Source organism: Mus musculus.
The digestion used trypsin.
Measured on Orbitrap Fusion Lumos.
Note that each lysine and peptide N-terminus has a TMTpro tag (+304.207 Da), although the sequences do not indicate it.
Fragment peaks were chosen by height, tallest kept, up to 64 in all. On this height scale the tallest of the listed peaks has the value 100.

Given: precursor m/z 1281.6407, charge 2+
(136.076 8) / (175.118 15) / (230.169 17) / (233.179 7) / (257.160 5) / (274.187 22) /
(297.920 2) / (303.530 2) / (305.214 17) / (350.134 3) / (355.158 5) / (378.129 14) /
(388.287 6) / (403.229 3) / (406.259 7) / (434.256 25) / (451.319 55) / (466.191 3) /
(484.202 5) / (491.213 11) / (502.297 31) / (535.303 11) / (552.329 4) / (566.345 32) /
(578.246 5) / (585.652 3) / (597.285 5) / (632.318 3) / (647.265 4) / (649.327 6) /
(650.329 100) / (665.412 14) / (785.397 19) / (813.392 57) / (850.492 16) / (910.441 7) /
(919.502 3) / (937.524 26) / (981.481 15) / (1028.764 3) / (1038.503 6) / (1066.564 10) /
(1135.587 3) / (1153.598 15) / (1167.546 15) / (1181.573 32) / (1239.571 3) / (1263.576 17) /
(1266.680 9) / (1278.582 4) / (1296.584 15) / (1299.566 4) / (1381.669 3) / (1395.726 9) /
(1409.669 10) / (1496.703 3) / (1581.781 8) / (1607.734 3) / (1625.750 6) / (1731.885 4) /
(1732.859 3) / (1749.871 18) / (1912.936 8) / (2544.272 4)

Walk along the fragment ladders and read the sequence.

Precursor neutral mass is 2561.267 Da (m/z 1281.6407, charge state 2+).

Reading from the C-terminal end, the y series starts at water plus a proton (19.018):
y1 451.319: +432.301 = K(+304.21)
y2 566.345: +115.026 = D
y3 665.412: +99.067 = V
y5 850.492: +185.080 = tentatively A + N, or G + Q, order unknown
y6 937.524: +87.032 = S
y7 1066.564: +129.040 = E
y8 1153.598: +87.034 = S
y9 1266.680: +113.082 = L/I
y10 1395.726: +129.046 = E
y12 1581.781: +186.055 = tentatively A + D, or E + G, order unknown
y14 1749.871: +168.090 = tentatively A + P, order unknown
y15 1912.936: +163.065 = Y
Whole peptide (MH+) minus the last y ion: 649.34 = an open gap

Beginning at a proton (1.007), read the b ions from the N-terminus:
b1 434.256: +433.249 = E with the terminal +304.21
b2 535.303: +101.047 = T
b3 650.329: +115.026 = D
b4 813.392: +163.063 = Y
b5 910.441: +97.049 = P
b6 981.481: +71.040 = A
b7 1038.503: +57.022 = G
b8 1167.546: +129.043 = E
b9 1296.584: +129.038 = E
b10 1409.669: +113.085 = L/I
b11 1496.703: +87.034 = S
b12 1625.750: +129.047 = E

These steps get as far as ETDYPAGEELSES[185.080]VDK, leaving the gaps open. L is written for L/I.

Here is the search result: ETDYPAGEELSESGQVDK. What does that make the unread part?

- GQ: calculated 185.080, observed 185.080
Its calculated mass is 2561.263 Da, and the precursor gives 2561.267.

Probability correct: 99%
Fragment annotation:
  136.076 Y immonium
  305.214 cleaved tag
  355.158 internal PAGE
  406.259 a1
  434.256 b1
  451.319 y1
  484.202 internal PAGEE
  535.303 b2
  566.345 y2
  597.285 internal PAGEEL
  632.318 b3-H2O
  650.329 b3
  665.412 y3
  785.397 a4
  813.392 b4
  850.492 y5
  910.441 b5
  937.524 y6
  981.481 b6
  1038.503 b7
  1066.564 y7
  1135.587 y8-H2O
  1153.598 y8
  1167.546 b8
  1266.680 y9
  1278.582 b9-H2O
  1296.584 b9
  1381.669 a10
  1395.726 y10
  1409.669 b10
  1496.703 b11
  1581.781 y12
  1607.734 b12-H2O
  1625.750 b12
  1732.859 y14-NH3
  1749.871 y14
  1912.936 y15